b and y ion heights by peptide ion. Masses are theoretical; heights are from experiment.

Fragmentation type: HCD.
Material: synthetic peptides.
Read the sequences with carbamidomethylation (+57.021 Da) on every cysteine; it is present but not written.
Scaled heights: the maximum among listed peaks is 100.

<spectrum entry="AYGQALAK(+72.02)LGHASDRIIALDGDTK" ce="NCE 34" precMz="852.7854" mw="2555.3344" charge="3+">
<mzs>147.113 235.108 248.160 292.129 420.188 420.209 491.225 535.236 551.317 608.830 719.357 756.394 784.905 832.441 841.447 941.505 977.024 1033.566 1069.074 1069.084 1161.624 1216.653 1374.722 1568.803</mzs>
<intensities>45.8 46.2 71.1 15.4 10.2 35.4 18.7 14.9 8.4 20.2 18.0 19.2 40.0 10.9 30.2 63.3 100.0 42.8 56.2 56.2 33.0 26.9 19.5 11.4</intensities>
<ann>"y1" "b2" "y2" "b3" "b4" "y4" "b5" "y5" "y10++" "y11++" "y7" "y14++" "y15++" "y8" "y16++" "y17++" "y18++" "y19++" "b20++" "y20++" "y22++" "y11" "y13" "y15"</ann>
</spectrum>

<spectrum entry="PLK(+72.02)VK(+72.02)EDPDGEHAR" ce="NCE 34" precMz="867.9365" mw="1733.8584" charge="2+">
<mzs>175.119 211.144 246.156 383.215 411.260 510.329 512.258 569.279 613.276 662.810 684.306 710.445 762.868 781.359 819.410 839.487 896.386 954.514 1025.428 1166.594 1225.544 1324.613 1489.717 1524.729 1560.754 1637.813</mzs>
<intensities>6.7 6.7 4.3 11.7 72.9 17.8 1.3 38.2 3.0 1.5 2.1 4.8 5.0 100.0 1.6 4.0 18.1 5.9 25.9 0.7 49.3 39.8 0.6 11.9 0.6 1.8</intensities>
<ann>"y1" "b2" "y2" "y3" "b3" "b4" "y4" "y5" "y10++" "y11++" "y6" "b5" "y12++" "y7" "y13++" "b6" "y8" "b7" "y9" "b9" "y10" "y11" "b12" "y12" "b13" "y13"</ann>
</spectrum>

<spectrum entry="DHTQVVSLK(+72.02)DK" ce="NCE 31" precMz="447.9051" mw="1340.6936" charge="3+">
<mzs>127.050 147.113 241.603 253.093 262.140 288.174 291.138 331.690 354.141 462.256 482.199 575.340 581.268 662.372 680.336 761.440 767.368</mzs>
<intensities>0.4 22.7 2.6 23.1 18.2 3.6 0.7 8.2 7.8 54.5 45.7 9.2 58.9 100.0 12.8 17.4 2.8</intensities>
<ann>"b2++" "y1" "b4++" "b2" "y2" "y4++" "b5++" "y5++" "b3" "y3" "b4" "y4" "b5" "y5" "b6" "y6" "b7"</ann>
</spectrum>

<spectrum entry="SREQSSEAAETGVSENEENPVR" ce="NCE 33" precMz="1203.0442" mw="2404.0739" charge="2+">
<mzs>175.119 244.140 371.240 373.183 485.283 501.242 614.326 675.306 804.348 857.411 875.385 946.422 986.454 1073.486 1075.465 1159.528 1172.554 1176.513 1229.576 1330.623 1332.603 1419.635 1459.666 1530.703 1548.677 1601.740 1730.783 1791.763 1904.847 1920.805</mzs>
<intensities>100.0 22.7 54.6 30.8 93.1 18.7 50.6 9.5 63.4 65.1 22.1 16.7 11.3 33.4 59.3 11.1 12.6 20.9 39.6 65.2 32.0 10.7 34.0 36.7 22.5 42.9 9.3 26.6 17.6 21.1</intensities>
<ann>"y1" "b2" "y3" "b3" "y4" "b4" "y5" "b6" "b7" "y7" "b8" "b9" "y8" "y9" "b10" "y21++" "y10" "b11" "y11" "y12" "b13" "b14" "y13" "y14" "b15" "y15" "y16" "b17" "y18" "b18"</ann>
</spectrum>

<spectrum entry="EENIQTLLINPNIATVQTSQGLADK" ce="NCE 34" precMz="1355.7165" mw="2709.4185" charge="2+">
<mzs>147.113 259.092 262.140 333.177 373.135 446.261 486.219 503.282 631.341 715.326 718.373 819.421 828.410 941.494 947.479 1046.548 1147.595 1218.632 1331.717 1445.759 1542.812 1656.855 1769.939 1883.023</mzs>
<intensities>8.4 16.9 9.7 21.2 55.1 10.9 35.0 28.2 17.1 14.1 41.8 46.9 22.5 20.4 57.6 31.8 37.8 59.6 14.3 14.5 100.0 53.9 20.3 10.0</intensities>
<ann>"y1" "b2" "y2" "y3" "b3" "y4" "b4" "y5" "y6" "b6" "y7" "y8" "b7" "b8" "y9" "y10" "y11" "y12" "y13" "y14" "y15" "y16" "y17" "y18"</ann>
</spectrum>

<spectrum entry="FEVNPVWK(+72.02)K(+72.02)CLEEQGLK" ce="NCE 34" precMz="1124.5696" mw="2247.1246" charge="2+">
<mzs>147.113 260.197 277.118 317.218 376.187 445.277 490.230 574.320 587.282 686.351 703.362 816.446 1072.546</mzs>
<intensities>16.6 4.5 100.0 20.5 19.7 20.4 17.5 24.0 9.4 3.4 19.2 20.4 4.6</intensities>
<ann>"y1" "y2" "b2" "y3" "b3" "y4" "b4" "y5" "b5" "b6" "y6" "y7" "b8"</ann>
</spectrum>

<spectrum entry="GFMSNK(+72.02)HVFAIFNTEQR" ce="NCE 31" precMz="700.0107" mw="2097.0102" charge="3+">
<mzs>175.119 205.097 303.178 423.170 432.220 437.697 454.235 489.754 533.268 560.766 596.284 647.311 681.352 737.329 794.379 881.947 907.463 947.467 1120.524 1125.569 1191.562 1224.637 1361.696</mzs>
<intensities>100.0 35.3 21.0 1.4 11.2 6.6 18.1 1.8 21.8 4.8 8.2 43.4 6.5 6.1 44.9 10.2 21.3 1.3 30.2 37.3 8.7 26.8 3.8</intensities>
<ann>"y1" "b2" "y2" "b4" "y3" "b7++" "y7++" "y8++" "y4" "b9++" "b10++" "y5" "y11++" "b6" "y6" "y14++" "y7" "y15++" "b9" "y9" "b10" "y10" "y11"</ann>
</spectrum>

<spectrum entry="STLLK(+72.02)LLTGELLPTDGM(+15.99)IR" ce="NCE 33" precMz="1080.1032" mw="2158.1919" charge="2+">
<mzs>175.119 189.087 302.171 415.255 492.260 615.371 728.455 805.387 841.539 918.471 1031.555 1128.651 1160.598 1217.620 1318.667 1431.751 1544.835</mzs>
<intensities>23.9 5.4 24.8 24.9 42.0 32.9 25.5 100.0 6.9 47.7 22.0 5.7 8.9 61.8 47.5 30.3 19.1</intensities>
<ann>"y1" "b2" "b3" "b4" "y4" "b5" "b6" "y7" "b7" "y8" "y9" "b10" "y10" "y11" "y12" "y13" "y14"</ann>
</spectrum>

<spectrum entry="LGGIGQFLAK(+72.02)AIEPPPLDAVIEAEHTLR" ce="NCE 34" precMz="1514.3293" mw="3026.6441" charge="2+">
<mzs>175.119 341.218 389.251 526.298 526.310 655.352 673.367 726.389 786.451 855.432 857.488 968.516 1057.604 1121.608 1128.641 1138.621 1241.725 1463.785 1560.838 1657.891 1786.933 1971.055</mzs>
<intensities>13.8 6.2 6.2 18.8 18.8 8.1 11.5 24.0 8.1 9.9 12.5 9.7 6.9 7.0 13.3 46.8 5.5 9.5 13.2 100.0 11.6 7.5</intensities>
<ann>"y1" "b4" "y3" "b6" "y4" "y5" "b7" "y6" "b8" "y7" "b9" "y8" "b10" "y20++" "b11" "y10" "b12" "y13" "y14" "y15" "y16" "y18"</ann>
</spectrum>

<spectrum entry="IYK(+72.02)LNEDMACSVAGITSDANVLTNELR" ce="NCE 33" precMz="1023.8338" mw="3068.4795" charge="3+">
<mzs>175.119 277.155 288.203 417.224 417.246 474.737 477.271 515.288 531.289 540.258 575.776 590.355 632.336 704.398 745.420 812.871 833.440 844.489 880.463 919.937 948.467 958.532 1020.966 1029.569 1079.508 1144.596 1150.545 1163.041 1231.628 1270.106 1297.115 1327.128 1332.675 1397.173 1445.759 1502.781 1573.818 1672.886 1759.918</mzs>
<intensities>16.5 5.4 19.9 0.6 6.1 7.6 54.1 1.3 14.3 10.6 20.7 10.5 40.0 7.7 62.2 1.4 8.8 20.2 0.8 1.3 33.1 32.7 1.1 44.1 15.1 35.0 14.1 3.7 62.7 0.9 5.1 1.5 100.0 1.1 10.2 41.5 29.7 1.5 1.6</intensities>
<ann>"y1" "b2" "y2" "b6++" "y3" "b7++" "b3" "y9++" "y4" "b8++" "b9++" "b4" "y5" "b5" "y6" "b14++" "b6" "y7" "y17++" "b16++" "b7" "y8" "b18++" "y9" "b8" "y10" "b9" "b21++" "y11" "b23++" "y24++" "b24++" "y12" "y25++" "y13" "y14" "y15" "y16" "y17"</ann>
</spectrum>